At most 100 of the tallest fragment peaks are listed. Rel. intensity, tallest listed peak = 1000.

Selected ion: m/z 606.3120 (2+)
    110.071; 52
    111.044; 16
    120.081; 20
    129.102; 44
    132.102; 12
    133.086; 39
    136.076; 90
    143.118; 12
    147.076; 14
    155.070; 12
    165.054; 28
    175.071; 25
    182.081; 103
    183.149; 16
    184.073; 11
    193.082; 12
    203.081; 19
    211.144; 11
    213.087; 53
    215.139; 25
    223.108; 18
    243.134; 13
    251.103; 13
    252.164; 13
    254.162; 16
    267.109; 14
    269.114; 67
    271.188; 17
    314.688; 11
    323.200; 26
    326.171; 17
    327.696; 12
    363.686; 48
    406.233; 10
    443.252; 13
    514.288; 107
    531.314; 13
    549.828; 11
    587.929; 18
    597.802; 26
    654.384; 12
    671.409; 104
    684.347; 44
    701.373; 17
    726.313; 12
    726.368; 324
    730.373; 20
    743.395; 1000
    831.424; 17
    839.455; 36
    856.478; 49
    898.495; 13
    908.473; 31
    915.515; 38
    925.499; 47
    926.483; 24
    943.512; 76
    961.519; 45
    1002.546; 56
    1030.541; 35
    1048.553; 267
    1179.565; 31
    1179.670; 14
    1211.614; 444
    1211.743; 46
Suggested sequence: RRFAPDISSY
Estimated probability: 99%
Mods: none | Chemical formula: C54H82N16O16 | Bonds covered: 6 of 9 | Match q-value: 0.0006 | Protein's organism: Homo sapiens | Neutral mass: 1210.609 Da | Stretches of unproven order: R1-A4
Interpreted peaks: 120.081 imm(F), 136.076 imm(Y), 147.076 int. SS-CO, 175.071 int. SS, 182.081 y1, 213.087 int. PD, 251.103 y2-H2O, 269.114 y2, 314.688 b5++, 326.171 int. PDI, 363.686 b6-NH3++, 443.252 b3-NH3, 514.288 b4-NH3, 531.314 b4, 597.802 p-NH3++, 726.368 b6-NH3, 743.395 b6, 839.455 b7-NH3, 856.478 b7, 915.515 a8, 925.499 b8-H2O, 926.483 b8-NH3, 943.512 b8, 1002.546 a9, 1030.541 b9, 1211.614 p

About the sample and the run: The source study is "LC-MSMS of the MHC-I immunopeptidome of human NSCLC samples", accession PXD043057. The sample derives from Homo sapiens. The sample: material: lung tumor tissue; clinical group: non-small cell lung carcinoma; extract: MHC class I immunoprecipitation (W6/32), eluted peptides. No protease was added before measurement. Analysis was carried out on orbitrap.